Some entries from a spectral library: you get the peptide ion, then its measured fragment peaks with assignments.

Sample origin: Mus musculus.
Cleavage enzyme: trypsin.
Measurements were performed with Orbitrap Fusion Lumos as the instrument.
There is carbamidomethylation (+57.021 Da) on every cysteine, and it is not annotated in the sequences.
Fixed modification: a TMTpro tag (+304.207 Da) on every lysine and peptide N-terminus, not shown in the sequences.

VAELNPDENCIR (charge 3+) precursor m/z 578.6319
110.071 291
120.080 284
136.075 350
158.092 75 y1-NH3+
159.091 90
162.055 141
167.081 79
168.102 127
175.119 321 y1+
181.097 72
183.149 116
211.144 77
213.086 89
214.082 67
230.170 411
232.176 95
277.081 66
294.181 158
305.214 431 cleaved tag
323.225 273
362.235 74
376.251 215
381.257 940
382.202 181
388.287 175
390.303 107
392.246 103
398.264 149
404.282 183 b1+
418.298 327
445.178 67
446.181 117
451.319 999
465.244 76
467.314 76
475.319 221 b2+
479.262 70
489.335 142
522.356 79
532.341 144
550.333 197
560.372 505
564.404 110
576.368 91 a3+
580.361 205
604.362 432 b3+
631.410 384
678.380 85
679.430 76
680.433 82
691.319 173 y5+
702.446 104
707.364 66
717.446 104 b4+
750.410 87
759.466 87
778.403 121
794.458 94
795.460 135
806.346 165 y6+
903.397 350 y7+
936.493 68
999.513 93
1138.595 741
Match confidence: firm

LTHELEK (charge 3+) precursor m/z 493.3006
110.071 999 immonium H
120.081 102
136.076 196
175.119 120
183.149 94
197.128 55
215.139 85
230.170 346
232.177 82
239.114 83 internal TH
305.214 578 cleaved tag
323.225 119
326.171 198
333.188 159
362.236 75
364.251 54
379.230 82
388.288 371
390.303 130 a1+
392.246 265
404.282 55
418.298 518 b1+
420.241 60
446.272 125
451.320 938 y1+
463.279 63
475.320 223
489.336 124
491.351 60 a2+
501.310 241
501.335 246 b2-H2O+
508.341 112
519.346 943 b2+
529.305 140
546.332 129
548.373 77
550.388 124
557.372 50
562.352 84 y2-H2O+
580.362 334 y2+
612.379 81
621.352 72
628.410 345 a3+
638.395 156 b3-H2O+
656.405 510 b3+
681.429 62
690.360 70
693.446 273 y3+
785.447 374 b4+
797.457 52
804.479 66 y4-H2O+
807.489 51
822.489 103 y4+
830.443 55
830.507 85
872.510 77
934.615 87
961.608 440
1165.694 64
1168.708 64
1287.773 148
1323.827 215
1376.708 62
1477.941 58
Match confidence: firm

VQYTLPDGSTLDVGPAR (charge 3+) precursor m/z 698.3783
110.071 120
120.080 178
136.075 392 immonium Y
159.091 47
175.118 208 y1+
185.092 129 internal PD-CO
187.144 61
213.086 169 internal PD
213.159 46
226.118 79 internal GPA
230.170 204
247.107 133
266.674 82
270.108 165 internal PDG
275.102 52
305.214 262 cleaved tag
323.225 178
326.182 103 y3-NH3+
339.129 75
343.208 85 y3+
357.139 96 internal PDGS
376.287 148 a1+
383.203 139 y4-NH3+
388.287 72
389.724 93
398.729 64
400.230 290 y4+
404.282 806 b1+
418.298 109
421.309 107
422.167 67
435.323 48
440.177 45
451.319 364
499.298 941 y5+
504.346 47 a2+
531.338 47
532.341 970 b2+
564.403 56
590.346 80
614.325 277 y6+
667.409 115 a3+
686.299 97
695.404 510 b3+
703.431 45
727.409 160 y7+
752.425 134
768.457 99 a4+
778.441 577 b4-H2O+
796.451 572 b4+
828.456 194 y8+
881.541 65 a5+
891.523 110 b5-H2O+
909.535 155 b5+
913.440 50
915.488 92 y9+
972.509 669 y10+
1087.536 416 y11+
1166.576 131 y12-H2O+
1170.578 76
1184.589 999 y12+
1238.761 113
1240.657 155
1394.891 85
Match confidence: firm